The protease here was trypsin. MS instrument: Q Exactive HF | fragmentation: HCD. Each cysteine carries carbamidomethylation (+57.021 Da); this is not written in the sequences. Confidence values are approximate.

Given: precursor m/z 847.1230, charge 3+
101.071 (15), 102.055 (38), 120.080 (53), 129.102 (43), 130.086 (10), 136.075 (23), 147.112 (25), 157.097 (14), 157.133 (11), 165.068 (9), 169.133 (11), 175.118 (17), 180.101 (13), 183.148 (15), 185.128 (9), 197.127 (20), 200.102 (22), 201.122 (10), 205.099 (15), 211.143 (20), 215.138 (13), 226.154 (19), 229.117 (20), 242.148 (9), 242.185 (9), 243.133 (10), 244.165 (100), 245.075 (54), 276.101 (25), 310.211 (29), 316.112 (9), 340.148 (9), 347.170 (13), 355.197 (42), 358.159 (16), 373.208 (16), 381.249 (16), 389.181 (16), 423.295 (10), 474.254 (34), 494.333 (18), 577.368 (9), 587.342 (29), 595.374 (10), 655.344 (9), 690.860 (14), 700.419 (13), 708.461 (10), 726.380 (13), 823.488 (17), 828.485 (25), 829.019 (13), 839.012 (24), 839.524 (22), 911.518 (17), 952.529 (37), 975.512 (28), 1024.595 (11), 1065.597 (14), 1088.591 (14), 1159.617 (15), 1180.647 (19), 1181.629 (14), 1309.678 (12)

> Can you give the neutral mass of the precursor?
The expression (m/z − 1.00728) × 3 evaluates to 2538.347 Da.

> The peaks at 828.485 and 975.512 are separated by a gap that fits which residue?
Between the peaks lies a gap of 147.027, matching methionine (M) with oxidation, for which the residue mass is 147.035.

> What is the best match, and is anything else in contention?
LPVLATLDELDEAALM[Oxidation]QILTEPK
Chance of being right: 98%
Lower-ranked matches: none in contention

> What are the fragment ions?
101.07: immonium Q
102.06: immonium E
129.10: y1-H2O
130.09: y1-NH3
147.11: y1
157.13: internal LA-CO
169.13: internal PV-CO
183.15: a2
185.13: internal LA
197.13: internal PV
211.14: b2
215.14: internal TL
226.15: y2-H2O
229.12: y4-NH3 2+
242.15: internal QI
243.13: internal EL
244.17: y2
245.08: internal DE
276.10: internal M[Oxidation]Q
310.21: b3
316.11: internal DEA
340.15: internal LDE-H2O
355.20: y3-H2O
358.16: internal LDE
373.21: y3
381.25: internal PVLA
389.18: internal LM[Oxidation]Q
423.30: b4
474.25: y4
494.33: b5
577.37: b6-H2O
587.34: y5
595.37: b6
700.42: y6
708.46: b7
823.49: b8
828.49: y7
911.52: y8-CH4SO
952.53: b9
975.51: y8
1024.60: y9-CH4SO
1088.59: y9
1180.65: b11
1309.68: b12